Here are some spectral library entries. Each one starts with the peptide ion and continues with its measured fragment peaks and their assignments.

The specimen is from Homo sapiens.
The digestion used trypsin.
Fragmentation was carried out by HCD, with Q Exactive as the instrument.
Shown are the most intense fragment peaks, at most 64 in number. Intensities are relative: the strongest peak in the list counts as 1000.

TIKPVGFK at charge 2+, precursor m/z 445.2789
187.144 <1000> (a2)
129.102 <907> (y1-H2O)
86.097 <757> (immonium L/I)
547.324 <458> (y5)
84.081 <336> (immonium K-NH3)
675.419 <322> (y6)
359.028 <272>
147.113 <216> (y1)
120.081 <201> (immonium F)
130.087 <144> (y1-NH3)
351.203 <142> (y3)
288.203 <119>
70.066 <117> (immonium P)
74.061 <116> (a1)
175.119 <112>
72.081 <104> (immonium V)
529.314 <101>
215.139 <99> (b2)
136.076 <88>
101.071 <88>
141.102 <86>
401.219 <82> (int. PVGF)
169.133 <79>
91.058 <76>
73.047 <75>
373.225 <74>
254.150 <73> (int. PVG)
110.072 <71>
143.118 <70>
657.407 <70>
589.293 <66>
167.055 <66>
197.129 <62> (b2-H2O)
84.045 <61>
104.053 <51>
64.570 <51>
260.197 <50>
338.214 <46> (y6²⁺)
157.134 <45>
294.182 <44> (y2)
159.092 <44>
185.128 <43>
450.271 <42> (y4)
149.045 <42>
325.224 <41> (b3-H2O)
159.112 <41>
307.211 <39>
775.377 <36>
486.254 <35>
361.197 <33>
102.055 <32>
382.244 <32> (int. KPVG)
167.081 <32>
87.056 <32>
531.306 <32>
341.019 <32>
632.354 <31>
242.187 <31> (int. IK)
329.698 <29> (y6-NH3²⁺)
185.092 <27>
217.137 <26>
142.123 <26>
101.108 <26> (immonium K)
276.168 <25> (y2-H2O)
Match confidence: very high